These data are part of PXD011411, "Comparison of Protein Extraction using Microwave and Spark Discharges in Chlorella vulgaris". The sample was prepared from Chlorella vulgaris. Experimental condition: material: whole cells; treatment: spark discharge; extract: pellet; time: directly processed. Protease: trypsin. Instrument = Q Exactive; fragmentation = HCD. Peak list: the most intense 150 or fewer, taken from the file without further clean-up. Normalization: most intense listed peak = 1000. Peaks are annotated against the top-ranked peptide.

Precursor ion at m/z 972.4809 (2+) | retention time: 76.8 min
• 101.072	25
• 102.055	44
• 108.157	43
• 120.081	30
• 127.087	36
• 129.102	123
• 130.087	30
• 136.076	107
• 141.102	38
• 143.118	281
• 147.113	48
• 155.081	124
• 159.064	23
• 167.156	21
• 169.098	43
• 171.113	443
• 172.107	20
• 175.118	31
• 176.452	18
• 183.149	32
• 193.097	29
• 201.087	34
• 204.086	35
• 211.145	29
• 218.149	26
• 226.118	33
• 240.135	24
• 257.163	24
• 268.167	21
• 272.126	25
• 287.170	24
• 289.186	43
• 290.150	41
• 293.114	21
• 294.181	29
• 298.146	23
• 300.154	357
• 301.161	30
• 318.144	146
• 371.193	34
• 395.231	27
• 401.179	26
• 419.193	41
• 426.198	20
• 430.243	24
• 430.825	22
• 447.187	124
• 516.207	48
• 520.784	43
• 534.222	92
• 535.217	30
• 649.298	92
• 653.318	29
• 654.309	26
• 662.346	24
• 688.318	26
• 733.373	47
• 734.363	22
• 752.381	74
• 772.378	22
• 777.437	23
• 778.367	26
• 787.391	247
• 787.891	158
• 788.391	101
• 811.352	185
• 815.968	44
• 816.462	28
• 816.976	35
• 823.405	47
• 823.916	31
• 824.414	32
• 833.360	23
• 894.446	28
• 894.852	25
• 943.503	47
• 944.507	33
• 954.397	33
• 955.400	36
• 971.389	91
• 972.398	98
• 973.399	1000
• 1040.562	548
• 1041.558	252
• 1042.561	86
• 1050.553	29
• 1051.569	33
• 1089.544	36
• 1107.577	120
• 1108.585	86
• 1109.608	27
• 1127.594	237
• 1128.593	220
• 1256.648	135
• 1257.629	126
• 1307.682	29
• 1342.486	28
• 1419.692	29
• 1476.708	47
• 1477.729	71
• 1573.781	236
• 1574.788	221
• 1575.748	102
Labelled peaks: 147.113 [y1+ +K] | 218.149 [y2+ +A] | 289.186 [y3+ +A] | 733.373 [y7+] | 943.503 [y9+ +PL] | 1040.562 [y10+ +P] | 520.784 [y10++] | 1127.594 [y11+ +S] | 1256.648 [y12+ +E] | 1419.692 [y13+ +Y] | 1476.708 [y14+ +G] | 1573.781 [y15+ +P] | 787.391 [y15++] | 171.113 [b2+ +AV] | 300.154 [b3+ +E] | 371.193 [b4+ +A] | 129.102 [y1-H2O+] | 130.087 [y1-NH3+] | 143.118 [a2+] | 127.087 [internal-PG-CO] | 141.102 [internal-AP-CO] | 155.081 [internal-PG] | 169.098 [internal-AP] | 183.149 [internal-PL-CO] | 201.087 [internal-EA] | 211.145 [internal-PL] | 226.118 [internal-APG] | 293.114 [internal-YE] | 318.144 [internal-PGY] | 395.231 [internal-SPPL] | 447.187 [internal-PGYE] | 534.222 [internal-PGYES] | 653.318 [internal-PPLSEE] | 102.055 [immonium E] | 136.076 [immonium Y] | 301.161 [b3+ isotope] | 787.891 [y15++ isotope] | 788.391 [y15++ 2nd isotope] | 944.507 [y9+ isotope] | 1041.558 [y10+ isotope] | 1042.561 [y10+ 2nd isotope] | 1128.593 [y11+ isotope] | 1574.788 [y15+ isotope]
Likeliest peptide: AVEAPGYESPPLSEEVAAK
Chance of being right: 99%
Mods: none
Source protein: Ferredoxin--nitrite reductase, chloroplastic (D9Q98_009256, A0A9D4TP38)
Measured neutral mass: 1942.947 Da
Residues whose order the peaks leave open: A1-V2, P11-L12, S13-V16